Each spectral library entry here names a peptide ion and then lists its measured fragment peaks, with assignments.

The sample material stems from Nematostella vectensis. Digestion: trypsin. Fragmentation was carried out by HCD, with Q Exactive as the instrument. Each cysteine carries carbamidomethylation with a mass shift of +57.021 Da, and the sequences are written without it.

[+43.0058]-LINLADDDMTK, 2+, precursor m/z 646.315
129.102|999 <a1>,157.097|940 <b1>,795.318|672 <y7>,
159.092|435,228.134|430 <int. IN>,1022.444|409 <y9>,
120.081|363,270.181|357 <b2>,199.180|303,
384.224|291 <b3>,724.281|263 <y6>,908.403|230 <y8>,
341.218|227 <int. INL>,200.139|200 <int. IN-CO>,248.160|180 <y2>,
609.256|165 <y5>,216.097|164,136.076|161,
166.086|159,227.175|141,379.201|137 <y3>,
1005.416|135 <y9-NH3>,147.113|128 <y1>,173.129|128,
494.228|126 <y4>,201.124|109,1135.528|109 <y10>,
110.072|103,416.192|100,183.113|98,
245.091|92,497.308|91 <b4>,253.118|77,
262.119|72,417.128|64 <int. ADDD>,346.088|63 <int. DDD>,
130.087|63 <y1-NH3>,363.166|63,242.186|60 <a2>,
244.165|59,341.160|57,104.053|56 <M immonium>,
101.071|54,244.110|53,380.197|53,
367.234|53,132.081|52,1118.505|52 <y10-NH3>,
129.066|51,130.065|45,212.104|44,
299.172|43 <int. NLA>,693.643|42,211.107|42,
229.118|41,155.082|40,225.161|39,
296.198|39,230.150|38 <y2-H2O>,693.896|37,
343.161|34,133.061|34,472.167|34,
197.128|33,102.055|32,185.129|32 <int. LA>,
221.129|31,235.108|31,231.061|31 <int. DD>,
777.309|31 <y7-H2O>,263.102|30,187.087|30,
143.118|30,157.133|30 <int. LA-CO>,318.146|28,
199.071|27,356.227|27 <a3>,248.088|27,
788.428|27,431.229|26,187.144|26,
207.113|26,339.202|25,335.139|25,
863.486|25,187.071|24 <int. AD>,230.077|23,
251.150|23,530.213|22,185.165|22,
649.217|22,816.428|22,706.276|21 <y6-H2O>,
133.043|21,253.155|21,159.078|21 <int. AD-CO>,
169.134|21,493.279|21,242.149|21,
412.256|20 <int. INLA>
Assignment confidence: 0.85

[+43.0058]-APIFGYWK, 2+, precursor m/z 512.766
86.097|999 <L/I immonium>,183.149|616 <int. PI-CO>,700.345|503 <y5>,
455.744|308 <y7²⁺>,120.081|225 <F immonium>,211.144|218 <int. PI>,
333.193|160 <y2>,556.320|156,73.270|152,
813.428|147 <y6>,553.279|135 <y4>,169.097|130,
159.091|117 <W immonium>,141.102|114,129.103|111 <y1-H2O>,
197.128|108,492.293|105,129.054|97,
136.076|95 <Y immonium>,85.102|93,71.086|92,
147.113|92 <y1>,84.081|83 <K-NH3 immonium>,72.081|80,
195.077|79,212.103|77 <b2>,111.044|72,
87.056|71 <a1>,173.128|69,201.123|65,
115.050|58 <b1>,167.082|55,130.086|54 <y1-NH3>,
368.162|50 <int. FGY>,169.133|50,73.265|47,
229.118|46,499.297|42,102.055|41,
84.045|41,199.181|39,88.040|39,
132.102|39,175.119|26,910.476|23 <y7>,
97.932|22,342.202|22,147.065|22,
358.211|22 <int. PIF>,86.102|20,104.053|20,
77.817|19,282.181|18,261.158|18 <int. IF>,
415.235|17 <int. PIFG>,308.158|17,145.060|17,
441.266|17,496.256|16 <y3>,99.117|16,
720.387|16,233.166|15 <int. IF-CO>,260.104|15,
669.404|15,250.153|15,97.937|15,
297.193|14 <a3>,550.304|14,227.174|14,
310.209|14,288.201|14,455.283|13,
187.086|13,328.186|13,259.093|13,
300.139|13,101.071|13,187.110|13,
325.188|12 <b3>,184.073|12,392.899|12,
358.941|12,489.357|12,203.085|12,
464.658|11,205.098|11 <int. FG>,143.117|11,
101.060|11,299.169|11,207.059|11,
271.177|11,220.173|11,71.069|11,
127.087|11,294.182|10
Assignment confidence: 0.85

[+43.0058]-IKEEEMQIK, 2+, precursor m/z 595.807
129.102|999 <a1>,110.072|636,86.097|356 <L/I immonium>,
147.113|296 <y1>,84.081|273 <K-NH3 immonium>,285.134|244,
517.763|238 <y8²⁺>,228.134|238,257.139|236,
906.424|236 <y7>,130.086|198 <y1-NH3>,574.305|191,
200.139|186,104.053|143 <M immonium>,136.076|120,
813.389|113,777.379|100 <y6>,246.181|99,
327.203|95,242.186|94 <y2-H2O>,905.475|91,
120.081|88,944.427|72,187.107|71,
185.165|68,1052.543|66,84.045|64 <E-H2O immonium>,
381.168|59,138.066|57,587.296|57 <precursor-NH3²⁺>,
888.418|54 <y7-H2O>,1034.522|51 <y8>,509.251|51 <y8-NH3²⁺>,
182.081|47,102.055|47 <E immonium>,101.071|46 <Q immonium>,
147.076|44,260.196|44 <y2>,371.230|44 <y3-NH3>,
244.166|42,678.347|41,448.259|38,
512.263|36,269.113|36,511.759|32,
87.056|32,377.221|32,268.165|31 <b2-NH3>,
529.261|31,742.349|31,213.159|30,
130.050|29,175.119|29,302.135|28,
648.338|28 <y5>,368.182|27,234.124|27,
916.439|26,157.097|26 <b1>,519.296|25 <y4>,
362.673|24,171.112|24,133.043|24,
262.118|24,219.113|23,143.118|23,
555.329|23,534.303|23,179.048|22,
577.293|22,129.095|22,101.108|22 <K immonium>,
399.177|21,240.134|21,272.171|21,
1044.495|21 <b8>,155.082|20,484.263|20,
260.105|20,565.293|19,775.326|19,
586.285|18,203.085|18,97.937|14,
110.079|14,159.092|13,791.437|12,
212.119|12,751.397|12,298.151|12,
183.113|12,130.065|12,407.198|11,
759.366|11 <y6-H2O>,207.113|11,660.299|11,
173.129|11,223.107|11,518.192|11 <int. EEMQ>,
84.086|11
Assignment confidence: 0.90

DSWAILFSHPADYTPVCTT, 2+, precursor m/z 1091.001
577.264|999 <y5>,381.143|736 <y3>,460.182|659 <b4>,
1604.736|579 <b14>,357.159|555 <int. PVC>,262.086|487 <int. CT>,
1586.725|415 <b14-H2O>,197.128|341 <int. PV>,169.134|336 <int. PV-CO>,
159.092|327 <W immonium>,573.267|327 <b5>,1800.861|281 <b16>,
1503.688|267 <b13>,389.145|261 <b3>,1039.497|246 <b9-H2O>,
345.123|244,234.091|240 <int. CT-CO>,371.134|228 <b3-H2O>,
272.124|224,363.133|219 <y3-H2O>,1057.515|216 <b9>,
171.077|212,458.204|201 <int. TPVC>,1340.625|190 <b12>,
1560.716|181,686.351|180 <b6>,266.150|175,
468.246|162,678.310|151 <y6>,367.198|150,
221.113|141 <y2>,559.253|109 <y5-H2O>,442.171|109 <b4-H2O>,
1608.754|107,185.092|106,1772.865|102 <a16>,
203.103|100 <y2-H2O>,1496.634|100,1495.636|100,
329.163|97,1348.587|91 <y12>,920.429|89,
901.386|89,1032.481|88,545.275|84 <a5>,
1014.468|81,1225.605|80 <b11>,555.257|79 <b5-H2O>,
349.187|78,440.197|78,919.396|76,
754.316|72,902.431|71,679.335|71,
214.155|70,244.075|68 <int. CT-H2O>,1029.508|67 <a9>,
768.369|66,274.119|64 <int. SW>,235.120|63 <int. HP>,
772.326|63,833.420|62 <b7>,1576.738|62 <a14>,
1124.494|59 <y10>,541.249|58,298.177|55 <int. TPV>,
1497.662|55,1228.598|54,548.236|54 <int. PADYT>,
284.124|53 <int. PAD>,968.452|51,530.223|51,
1476.693|50,685.292|50,345.158|49 <int. SWA>,
1226.587|48,1475.705|32,943.437|32,
668.339|32 <b6-H2O>,1243.568|32,1721.786|31,
818.347|30,1011.499|30,189.070|29,
1961.889|29,658.356|29 <a6>,1115.533|28,
1146.571|27,260.108|27 <int. VC>,667.283|27,
989.466|27,528.245|27,1722.880|27,
272.093|27,815.411|26 <b7-H2O>,343.127|26,
262.113|25,671.278|25,702.326|25,
258.124|25 <int. WA>
Assignment confidence: 0.99

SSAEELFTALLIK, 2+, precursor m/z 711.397
228.098|999 <b3-H2O>,129.102|994 <y1-H2O>,805.519|983 <y7>,
120.081|890 <F immonium>,201.087|827 <int. AE>,136.076|614,
918.603|584 <y8>,147.113|582 <y1>,157.061|547 <b2-H2O>,
658.450|477 <y6>,1047.641|440 <y9>,157.097|435,
270.181|434,330.129|392 <int. AEE>,260.196|369 <y2>,
147.076|334 <a2>,159.092|306,175.071|288 <b2>,
102.055|288 <E immonium>,546.331|282,341.219|278,
173.092|277 <int. TA>,246.109|276 <b3>,110.071|271,
259.092|267 <int. EE>,373.282|262 <y3>,1176.688|261 <y10>,
557.406|260 <y5>,486.365|251 <y4>,130.086|247 <y1-NH3>,
375.150|215 <b4>,201.123|207,504.193|207 <b5>,
104.053|199,199.180|195 <int. LL-CO>,288.119|190 <int. SAE>,
243.134|188 <int. EL>,659.436|187,129.066|178,
298.212|171 <int. ALL>,175.119|165,132.102|161,
157.133|160 <int. AL-CO>,227.175|159 <int. LL>,327.202|157,
233.165|155 <int. LF-CO>,215.139|155 <int. EL-CO>,486.182|154 <b5-H2O>,
357.138|154 <b4-H2O>,217.082|147,159.077|147 <int. SA>,
130.066|146,317.127|144,675.370|142,
185.128|140 <int. AL>,1247.707|140,228.134|139,
183.077|136 <int. AE-H2O>,173.129|134,399.259|132 <int. TALL>,
241.082|130 <int. EE-H2O>,101.071|129,286.177|125 <int. TAL>,
443.214|125 <int. AEEL>,571.323|124,256.165|123,
433.244|121 <int. LFTA>,244.166|121,183.149|115,
187.108|73,1248.725|71,314.098|70,
183.113|70,197.128|69,302.148|69,
347.154|65 <a4>,415.224|63,599.279|62,
518.336|62,788.445|60,242.149|59,
528.319|59,200.139|58,617.272|58 <b6>,
141.066|58 <int. SA-H2O>,312.119|57 <int. AEE-H2O>,405.249|56,
875.449|56,245.076|55,276.168|54,
1158.667|54 <y10-H2O>,249.124|53 <int. FT>,261.161|53 <int. LF>,
213.087|51,372.179|51 <int. EEL>,918.435|51,
917.011|50,211.143|50,143.118|50,
354.166|50 <int. EEL-H2O>
Assignment confidence: 0.99